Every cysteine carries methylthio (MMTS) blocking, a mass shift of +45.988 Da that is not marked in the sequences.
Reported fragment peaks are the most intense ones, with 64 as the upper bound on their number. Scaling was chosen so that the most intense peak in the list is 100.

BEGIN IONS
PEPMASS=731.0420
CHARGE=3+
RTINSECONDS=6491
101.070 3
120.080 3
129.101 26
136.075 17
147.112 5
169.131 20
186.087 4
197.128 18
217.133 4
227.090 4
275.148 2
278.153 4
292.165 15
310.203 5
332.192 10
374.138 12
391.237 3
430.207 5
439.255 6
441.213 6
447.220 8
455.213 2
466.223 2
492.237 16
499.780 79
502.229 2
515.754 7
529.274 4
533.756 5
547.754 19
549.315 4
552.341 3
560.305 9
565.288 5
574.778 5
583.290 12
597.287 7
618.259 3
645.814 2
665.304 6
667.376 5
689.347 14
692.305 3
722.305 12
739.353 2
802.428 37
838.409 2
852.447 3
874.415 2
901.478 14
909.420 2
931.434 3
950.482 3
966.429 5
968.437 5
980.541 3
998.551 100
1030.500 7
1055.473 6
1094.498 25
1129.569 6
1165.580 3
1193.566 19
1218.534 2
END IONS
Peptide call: YKPEM(ox)PFGQVPVLEIDGQK, 0.99
Modified residues: oxidation on M5; Molecular formula: C100H155N23O30S; Monoisotopic mass: 2190.1031 Da; Mass error: +0.5 ppm; Matched intensity: 74%; Cleavages seen: 11 of 18; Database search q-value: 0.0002; Taxon: Heligmosomoides polygyrus; Neutral mass: 2190.104 Da; Residues the ladder does not order: Y1-K2, P3-F7, G8-Q9, G17-Q18
Assignments:
ion	m/z
y1	147.112
y3	332.192
y4	447.220
y5	560.305
y6	689.347
y7	802.428
y9	998.551
y9²⁺	499.780
y10²⁺	549.315
y17²⁺	950.482
b2	292.165
b7	909.420
b7²⁺	455.213
b9	1094.498
b9²⁺	547.754
b10	1193.566
b10²⁺	597.287
b11²⁺	645.814
y1-H2O	129.101
y9-H2O	980.541
b9-CH4SO	1030.500
b10-CH4SO	1129.569
a10	1165.580
int(GQ)	186.087
int(VP)	197.128
int(PEM(ox))	374.138
int(PFGQ)	430.207
int(PVLE)	439.255
int(PFGQV)	529.274
int(PVLEI)	552.341
int(PEM(ox)PF)	618.259
Imm-Q	101.070
Imm-F	120.080
Imm-Y	136.075

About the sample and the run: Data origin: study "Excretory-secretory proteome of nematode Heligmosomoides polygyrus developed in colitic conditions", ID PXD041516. Sample: Heligmosomoides polygyrus bakeri. Sample conditions: material: excretory-secretory products; time: L4 stage (6 days post infection). The enzyme used for digestion was trypsin. MS instrument: LTQ Orbitrap Elite.